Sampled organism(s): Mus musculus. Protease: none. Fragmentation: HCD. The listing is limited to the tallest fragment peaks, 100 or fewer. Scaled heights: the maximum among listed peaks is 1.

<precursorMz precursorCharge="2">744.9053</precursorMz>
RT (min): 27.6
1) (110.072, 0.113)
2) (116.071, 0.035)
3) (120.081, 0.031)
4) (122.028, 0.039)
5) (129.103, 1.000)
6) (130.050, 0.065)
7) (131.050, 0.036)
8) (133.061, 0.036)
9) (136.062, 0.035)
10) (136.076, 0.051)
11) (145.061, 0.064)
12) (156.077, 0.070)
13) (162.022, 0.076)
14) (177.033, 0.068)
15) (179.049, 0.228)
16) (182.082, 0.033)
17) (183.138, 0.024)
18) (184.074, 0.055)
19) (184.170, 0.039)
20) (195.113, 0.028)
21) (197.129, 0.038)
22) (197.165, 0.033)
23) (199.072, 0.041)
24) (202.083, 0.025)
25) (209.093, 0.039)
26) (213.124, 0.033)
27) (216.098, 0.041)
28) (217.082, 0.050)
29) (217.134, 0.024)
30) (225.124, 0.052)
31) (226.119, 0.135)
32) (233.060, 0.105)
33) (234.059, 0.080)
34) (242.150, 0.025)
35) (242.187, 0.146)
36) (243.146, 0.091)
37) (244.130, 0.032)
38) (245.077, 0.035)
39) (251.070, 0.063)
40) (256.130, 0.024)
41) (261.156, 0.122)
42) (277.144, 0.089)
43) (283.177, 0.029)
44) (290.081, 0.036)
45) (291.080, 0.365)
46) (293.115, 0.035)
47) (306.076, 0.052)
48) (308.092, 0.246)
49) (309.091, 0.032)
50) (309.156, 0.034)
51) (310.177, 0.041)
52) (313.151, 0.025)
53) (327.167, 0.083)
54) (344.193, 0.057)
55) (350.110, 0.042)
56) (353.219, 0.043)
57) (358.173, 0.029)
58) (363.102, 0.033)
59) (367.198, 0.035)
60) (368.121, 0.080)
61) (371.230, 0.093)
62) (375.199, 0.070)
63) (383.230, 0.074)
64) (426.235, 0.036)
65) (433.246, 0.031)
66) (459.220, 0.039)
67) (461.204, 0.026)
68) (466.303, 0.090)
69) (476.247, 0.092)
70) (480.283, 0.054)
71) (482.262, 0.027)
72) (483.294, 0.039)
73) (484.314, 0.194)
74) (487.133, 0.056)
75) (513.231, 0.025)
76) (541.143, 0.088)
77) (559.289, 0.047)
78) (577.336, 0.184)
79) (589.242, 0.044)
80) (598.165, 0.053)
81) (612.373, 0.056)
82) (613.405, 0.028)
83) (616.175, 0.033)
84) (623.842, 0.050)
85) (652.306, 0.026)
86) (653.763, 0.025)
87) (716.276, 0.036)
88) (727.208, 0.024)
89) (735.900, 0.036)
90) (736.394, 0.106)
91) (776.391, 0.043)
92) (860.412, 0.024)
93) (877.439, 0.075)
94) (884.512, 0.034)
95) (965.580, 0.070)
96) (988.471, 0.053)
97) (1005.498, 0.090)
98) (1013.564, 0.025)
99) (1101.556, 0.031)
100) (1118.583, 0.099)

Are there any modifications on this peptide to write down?
Affirmative: acetylation on the N-terminus.

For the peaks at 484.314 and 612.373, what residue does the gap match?
That is a gap of 128.059, so it matches glutamine (Q) (residue mass 128.059).

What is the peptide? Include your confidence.
[Acetyl]-SLKIQTSNVTNKN (99%)

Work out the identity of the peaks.
130.05 -> b1+; 133.06 -> y1+; 225.12 -> b2-H2O+; 243.15 -> y2-H2O+; 244.13 -> y2-NH3+; 261.16 -> y2+; 344.19 -> internal TNK; 353.22 -> b3-H2O+; 358.17 -> y3-NH3+; 371.23 -> b3+; 375.20 -> y3+; 459.22 -> y4-NH3+; 466.30 -> b4-H2O+; 476.25 -> y4+; 484.31 -> b4+; 612.37 -> b5+; 623.84 -> y11++; 735.90 -> precursor-H2O++; 736.39 -> precursor-NH3++; 776.39 -> y7+; 860.41 -> y8-NH3+; 877.44 -> y8+; 988.47 -> y9-NH3+; 1005.50 -> y9+; 1013.56 -> b9+; 1101.56 -> y10-NH3+; 1118.58 -> y10+

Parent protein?
RNA-binding protein Raly (Raly, Q64012), residues 2 to 14.

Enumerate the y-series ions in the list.
y1, y2, y3, y4, y7, y8, y9, y10 and y11.

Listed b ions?
b1, b3, b4, b5 and b9.